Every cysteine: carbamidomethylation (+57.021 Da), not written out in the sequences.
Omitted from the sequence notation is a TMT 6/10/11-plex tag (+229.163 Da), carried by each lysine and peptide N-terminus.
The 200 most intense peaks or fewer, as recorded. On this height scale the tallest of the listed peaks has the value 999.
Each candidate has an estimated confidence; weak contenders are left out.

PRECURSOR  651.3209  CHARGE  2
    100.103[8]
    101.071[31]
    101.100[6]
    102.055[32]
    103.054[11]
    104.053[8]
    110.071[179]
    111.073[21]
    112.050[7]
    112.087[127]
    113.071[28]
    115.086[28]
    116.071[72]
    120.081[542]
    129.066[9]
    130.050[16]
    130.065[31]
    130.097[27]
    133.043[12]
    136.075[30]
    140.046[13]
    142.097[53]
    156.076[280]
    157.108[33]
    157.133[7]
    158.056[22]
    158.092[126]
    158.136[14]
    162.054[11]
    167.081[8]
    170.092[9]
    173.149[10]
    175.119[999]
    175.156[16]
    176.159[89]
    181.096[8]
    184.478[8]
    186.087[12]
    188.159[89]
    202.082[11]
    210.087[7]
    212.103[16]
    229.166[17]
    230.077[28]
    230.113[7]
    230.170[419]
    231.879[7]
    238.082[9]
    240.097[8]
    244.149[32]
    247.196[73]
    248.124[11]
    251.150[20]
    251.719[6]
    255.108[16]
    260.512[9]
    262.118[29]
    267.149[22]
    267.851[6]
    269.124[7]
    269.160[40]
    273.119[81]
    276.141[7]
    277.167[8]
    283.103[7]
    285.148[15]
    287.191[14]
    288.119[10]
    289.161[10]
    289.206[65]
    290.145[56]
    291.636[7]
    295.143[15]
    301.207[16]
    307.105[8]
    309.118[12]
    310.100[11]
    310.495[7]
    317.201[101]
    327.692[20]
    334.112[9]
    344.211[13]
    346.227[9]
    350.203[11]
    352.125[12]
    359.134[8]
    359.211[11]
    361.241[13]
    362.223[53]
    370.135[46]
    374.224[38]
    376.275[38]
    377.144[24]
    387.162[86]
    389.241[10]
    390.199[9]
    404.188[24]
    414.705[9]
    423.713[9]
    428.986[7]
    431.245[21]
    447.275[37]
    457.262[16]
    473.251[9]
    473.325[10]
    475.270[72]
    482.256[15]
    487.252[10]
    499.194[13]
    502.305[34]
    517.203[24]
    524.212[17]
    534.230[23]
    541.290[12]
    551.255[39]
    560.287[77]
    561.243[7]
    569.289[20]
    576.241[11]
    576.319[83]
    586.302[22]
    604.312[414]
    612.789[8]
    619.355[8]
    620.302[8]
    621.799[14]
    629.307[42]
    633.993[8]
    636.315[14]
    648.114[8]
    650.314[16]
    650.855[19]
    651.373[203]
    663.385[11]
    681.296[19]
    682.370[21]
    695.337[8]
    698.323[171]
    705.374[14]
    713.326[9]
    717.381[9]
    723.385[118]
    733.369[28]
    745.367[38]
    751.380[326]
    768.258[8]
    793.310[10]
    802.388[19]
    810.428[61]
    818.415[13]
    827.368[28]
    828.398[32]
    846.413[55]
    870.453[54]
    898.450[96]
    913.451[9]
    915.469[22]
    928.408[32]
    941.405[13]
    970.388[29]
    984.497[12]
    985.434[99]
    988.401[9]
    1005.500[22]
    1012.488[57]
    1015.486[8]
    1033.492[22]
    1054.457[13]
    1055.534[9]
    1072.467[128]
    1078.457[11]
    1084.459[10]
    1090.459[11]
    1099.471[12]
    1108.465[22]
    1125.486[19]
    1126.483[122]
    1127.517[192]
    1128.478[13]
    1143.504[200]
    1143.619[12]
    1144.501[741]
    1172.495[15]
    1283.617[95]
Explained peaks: imm. E (102.055), imm. R-17 (112.087), imm. F (120.081), y1-18 (157.108), y1-17 (158.092), y1 (175.119), internal-ND-28 (202.082), internal-ND (230.077), cleaved tag (230.170), internal-FN (262.118), internal-FF-28 (267.149), y2-17 (273.119), internal-GTE (288.119), a1 (289.206), y2 (290.145), internal-FF (295.143), b1 (317.201), a2 (346.227), b2 (374.224), internal-FND (377.144), y3-17 (387.162), y3 (404.188), a3 (447.275), b3-18 (457.262), b3 (475.270), internal-FFND (524.212), y4-17 (534.230), y4 (551.255), a4 (576.319), b4-18 (586.302), b4 (604.312), y5-17 (681.296), y5 (698.323), a5 (723.385), b5-18 (733.369), b5 (751.380), y6 (827.368), a6 (870.453), b6 (898.450), y7 (928.408), a7 (984.497), y8 (985.434), b7 (1012.488), b8 (1127.517)
Top candidate: SGTEFFNDR
Probability: 99%
Intensity explained: 53% | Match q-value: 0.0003 | Source protein: MYND-type domain-containing protein (NEMVEDRAFT_v1g244148, A7SBM3) | Protein positions: 219-227 | Observed mass: 1300.627 Da | Residues whose order the peaks leave open: none

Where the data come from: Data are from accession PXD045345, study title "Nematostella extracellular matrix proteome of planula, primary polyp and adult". Species: Nematostella vectensis. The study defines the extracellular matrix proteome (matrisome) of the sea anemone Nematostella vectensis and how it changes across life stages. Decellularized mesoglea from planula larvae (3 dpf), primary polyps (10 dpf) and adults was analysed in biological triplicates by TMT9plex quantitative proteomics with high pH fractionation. Conditions of this sample: material: decellularized mesoglea (extracellular matrix). The digestion used trypsin. Data acquired on Q Exactive.